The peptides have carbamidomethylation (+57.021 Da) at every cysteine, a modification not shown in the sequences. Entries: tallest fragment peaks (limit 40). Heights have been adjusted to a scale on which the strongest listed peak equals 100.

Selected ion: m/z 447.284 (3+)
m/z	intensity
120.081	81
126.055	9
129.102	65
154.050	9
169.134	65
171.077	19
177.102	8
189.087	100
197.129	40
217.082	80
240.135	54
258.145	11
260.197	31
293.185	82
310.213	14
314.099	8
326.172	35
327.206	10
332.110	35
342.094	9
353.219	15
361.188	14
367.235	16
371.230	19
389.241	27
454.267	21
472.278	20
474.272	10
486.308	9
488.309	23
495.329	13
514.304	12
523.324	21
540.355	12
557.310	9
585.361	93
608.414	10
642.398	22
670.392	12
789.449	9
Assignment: IKPVIGFPVEKL (confidence 99%)
Calculated mass: 1338.8275 Da; Intensity explained: 41%; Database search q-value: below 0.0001; Precursor neutral mass: 1338.830 Da; Order not shown by the fragments: I1-I5, K11-L12
Fragment matches:
| m/z | ion |
|---|---|
| 260.197 | y2 +KL |
| 389.241 | y3 +E |
| 488.309 | y4 +V |
| 585.361 | y5 +P |
| 293.185 | y5++ |
| 789.449 | y7 +GF |
| 608.414 | b6 |
| 371.230 | y3-H2O |
| 310.213 | internal PVI |
| 326.172 | internal PVE |
| 367.235 | internal PVIG |
| 454.267 | internal PVEK |
| 514.304 | internal PVIGF |
| 120.081 | imm F |

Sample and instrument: Organism: Lathyrus oleraceus. Proteins were proteolysed with trypsin. For these measurements the instrument was Orbitrap Eclipse.